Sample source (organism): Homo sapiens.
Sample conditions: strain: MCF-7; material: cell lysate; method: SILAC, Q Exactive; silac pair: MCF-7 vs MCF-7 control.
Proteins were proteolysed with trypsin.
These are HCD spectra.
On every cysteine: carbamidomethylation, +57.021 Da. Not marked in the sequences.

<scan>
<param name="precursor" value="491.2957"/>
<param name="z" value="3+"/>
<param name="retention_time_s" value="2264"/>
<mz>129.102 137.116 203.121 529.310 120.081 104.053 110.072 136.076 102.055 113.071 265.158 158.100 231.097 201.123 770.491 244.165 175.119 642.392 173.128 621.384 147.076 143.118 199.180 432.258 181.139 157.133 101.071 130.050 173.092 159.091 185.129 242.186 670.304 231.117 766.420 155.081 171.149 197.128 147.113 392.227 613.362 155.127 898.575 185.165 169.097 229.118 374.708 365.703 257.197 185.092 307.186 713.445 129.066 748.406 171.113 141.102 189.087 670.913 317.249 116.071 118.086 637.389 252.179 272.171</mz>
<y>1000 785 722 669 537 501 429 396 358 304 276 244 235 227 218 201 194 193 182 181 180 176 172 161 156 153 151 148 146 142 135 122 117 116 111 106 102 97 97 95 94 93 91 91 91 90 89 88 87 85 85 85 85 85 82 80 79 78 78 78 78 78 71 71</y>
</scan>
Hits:
#1 MVTEIKKIPGISR	99%
Mods: none; Monoisotopic mass: 1470.8592 Da; Precursor mass error: +4.1 ppm; Bonds covered: 8 of 12; Source protein: GMP synthase [glutamine-hydrolyzing] (GMPS, P49915); Residues: 665-677; Protein's organism: Homo sapiens; Measured neutral mass: 1470.865 Da
Ion assignments: 102.055 immonium E, 104.053 immonium M, 175.119 y1, 203.121 a2, 231.117 b2, 265.158 y5^2, 432.258 y4, 529.310 y5, 621.384 y11^2, 642.392 y6, 670.913 y12^2, 770.491 y7, 898.575 y8